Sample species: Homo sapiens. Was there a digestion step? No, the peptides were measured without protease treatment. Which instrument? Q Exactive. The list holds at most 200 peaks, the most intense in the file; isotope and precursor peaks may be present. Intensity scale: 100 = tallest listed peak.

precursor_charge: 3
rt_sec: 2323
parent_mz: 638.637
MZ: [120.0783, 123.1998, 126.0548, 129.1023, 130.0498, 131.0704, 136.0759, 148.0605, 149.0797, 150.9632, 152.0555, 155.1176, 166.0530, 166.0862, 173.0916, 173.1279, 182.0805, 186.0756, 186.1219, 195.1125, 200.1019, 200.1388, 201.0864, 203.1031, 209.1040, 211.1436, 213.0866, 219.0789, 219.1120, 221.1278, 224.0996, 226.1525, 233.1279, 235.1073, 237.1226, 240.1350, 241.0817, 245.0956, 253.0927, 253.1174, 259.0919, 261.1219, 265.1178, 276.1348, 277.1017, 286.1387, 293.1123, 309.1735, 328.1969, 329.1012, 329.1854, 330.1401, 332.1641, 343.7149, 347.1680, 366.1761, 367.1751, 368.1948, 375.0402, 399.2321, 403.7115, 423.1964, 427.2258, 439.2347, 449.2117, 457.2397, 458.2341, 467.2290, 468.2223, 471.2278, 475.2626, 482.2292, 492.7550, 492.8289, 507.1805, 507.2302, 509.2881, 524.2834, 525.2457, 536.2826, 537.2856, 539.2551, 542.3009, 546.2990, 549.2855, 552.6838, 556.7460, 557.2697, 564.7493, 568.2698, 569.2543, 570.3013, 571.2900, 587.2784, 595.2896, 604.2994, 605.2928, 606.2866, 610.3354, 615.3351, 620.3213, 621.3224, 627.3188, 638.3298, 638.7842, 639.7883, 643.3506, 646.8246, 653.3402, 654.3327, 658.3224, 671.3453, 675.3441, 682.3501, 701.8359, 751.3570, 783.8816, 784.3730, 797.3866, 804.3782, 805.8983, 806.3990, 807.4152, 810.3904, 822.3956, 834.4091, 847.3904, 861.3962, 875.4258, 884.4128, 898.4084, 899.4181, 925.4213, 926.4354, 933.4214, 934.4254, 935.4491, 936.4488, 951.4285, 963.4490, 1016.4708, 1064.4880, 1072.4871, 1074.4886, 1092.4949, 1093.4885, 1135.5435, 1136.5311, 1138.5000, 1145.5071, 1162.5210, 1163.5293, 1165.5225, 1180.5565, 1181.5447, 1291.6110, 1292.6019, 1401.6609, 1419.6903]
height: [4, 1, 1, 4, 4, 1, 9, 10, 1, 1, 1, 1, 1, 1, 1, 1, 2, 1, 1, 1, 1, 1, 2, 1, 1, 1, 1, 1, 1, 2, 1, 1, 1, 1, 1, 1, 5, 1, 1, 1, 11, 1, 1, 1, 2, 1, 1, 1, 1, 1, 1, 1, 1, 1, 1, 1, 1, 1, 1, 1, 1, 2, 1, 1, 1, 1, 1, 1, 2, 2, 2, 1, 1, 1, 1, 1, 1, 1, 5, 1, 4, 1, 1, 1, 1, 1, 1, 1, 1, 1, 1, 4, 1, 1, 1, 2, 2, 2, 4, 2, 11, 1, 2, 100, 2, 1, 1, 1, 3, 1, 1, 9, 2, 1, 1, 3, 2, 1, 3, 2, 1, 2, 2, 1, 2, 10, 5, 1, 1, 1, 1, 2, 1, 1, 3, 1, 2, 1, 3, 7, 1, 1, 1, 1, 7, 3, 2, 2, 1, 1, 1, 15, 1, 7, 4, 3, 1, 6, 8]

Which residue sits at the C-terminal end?
Glutamate, E.

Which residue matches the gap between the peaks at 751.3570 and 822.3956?
The spacing of 71.0386 matches alanine (A), whose residue mass is 71.0371.

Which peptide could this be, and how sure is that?
#1 AQRDVTYEEAKQFAEE, probability 0.99

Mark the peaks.
imm(F) 120.08
y1-18 130.05
imm(Y) 136.08
y1 148.06
int(EA-28) 173.09
b2 200.10
int(AK) 200.14
int(EA) 201.09
int(FA) 219.11
int(TY-28) 237.12
y2-18 259.09
int(TY) 265.12
int(QF) 276.13
y2 277.10
int(YE) 293.11
int(AKQ) 328.20
int(QFA) 347.17
y6-18^2 367.18
int(EAKQ) 457.24
b4 471.23
int(AKQF) 475.26
b8^2 482.23
a5 542.30
b5 570.30
a6 643.35
b6-18 653.34
b6 671.35
b12-17^2 701.84
y6 751.36
b13^2 783.88
y7-18 804.38
b14-18^2 810.39
y7 822.40
b7 834.41
y8-18 933.42
y8-18 isotope 934.43
a8 935.45
a8 isotope 936.45
y8 951.43
b8 963.45
b9-18 1074.49
b9 1092.49
b9 isotope 1093.49
b10-18 1145.51
b10 1163.53
b11 1291.61
b12-18 1401.66
b12 1419.69

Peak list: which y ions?
y1, y2, y6, y7 and y8.